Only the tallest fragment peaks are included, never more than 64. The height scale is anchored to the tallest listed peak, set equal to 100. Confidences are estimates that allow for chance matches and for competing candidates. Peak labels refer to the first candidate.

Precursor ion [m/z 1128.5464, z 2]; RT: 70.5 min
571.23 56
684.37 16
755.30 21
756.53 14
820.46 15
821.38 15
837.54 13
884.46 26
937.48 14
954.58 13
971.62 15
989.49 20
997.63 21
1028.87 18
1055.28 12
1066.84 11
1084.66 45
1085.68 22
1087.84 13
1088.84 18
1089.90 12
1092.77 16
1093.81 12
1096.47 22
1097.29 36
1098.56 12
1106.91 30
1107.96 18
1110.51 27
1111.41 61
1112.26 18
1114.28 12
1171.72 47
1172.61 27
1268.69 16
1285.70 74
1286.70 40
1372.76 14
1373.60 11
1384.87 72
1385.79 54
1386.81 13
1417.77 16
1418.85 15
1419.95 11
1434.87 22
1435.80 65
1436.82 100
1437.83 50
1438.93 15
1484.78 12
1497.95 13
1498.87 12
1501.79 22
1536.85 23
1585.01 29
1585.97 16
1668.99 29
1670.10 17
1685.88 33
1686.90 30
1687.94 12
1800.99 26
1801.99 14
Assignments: 571.23 y4, 684.37 y5, 755.30 y6, 884.46 y7, 997.63 y8, 1084.66 y9, 1171.72 y10, 1285.70 y11, 1384.87 y12, 1497.95 y13, 1585.01 y14, 1800.99 y16, 971.62 b9, 1372.76 b13, 1501.79 b14, 1685.88 b16, 1268.69 y11-NH3, 954.58 b9-NH3, 1484.78 b14-NH3, 1668.99 b16-NH3, 1286.70 y11 isotope, 1373.60 b13 isotope, 1385.79 y12 isotope, 1498.87 y13 isotope, 1585.97 y14 isotope, 1670.10 b16-NH3 isotope, 1686.90 b16 isotope, 1801.99 y16 isotope
Putative IDs:
- NNNLSESIVNSSLEAINYM[Oxidation]K, 99%
Formula: C94H154N26O36S | Monoisotopic mass: 2255.0740 Da | Share of listed intensity explained: 49% | Bond coverage: 12 of 19 | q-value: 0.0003 | Protein match: CDP-glycerol:Poly(Glycerophosphate) glycerophosphotransferase (CD630_02440, Q18CY0) | Taxon: Clostridioides difficile | Neutral mass: 2255.078 Da

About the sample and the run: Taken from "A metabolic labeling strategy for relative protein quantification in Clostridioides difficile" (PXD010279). This sample is of Clostridioides difficile 630 origin. Conditions of this sample: strain: 630Δerm; material: cells; extract: cytosolic protein fraction; medium: brain heart infusion (BHI) complex medium; time: late exponential phase; internal standard: 15N-labelled cells grown on 15N-CDCM. Peptides were generated by digestion with trypsin. Fragmentation: CID; instrument: LTQ Orbitrap Velos. The fragment scans are low resolution (about ±0.5 m/z).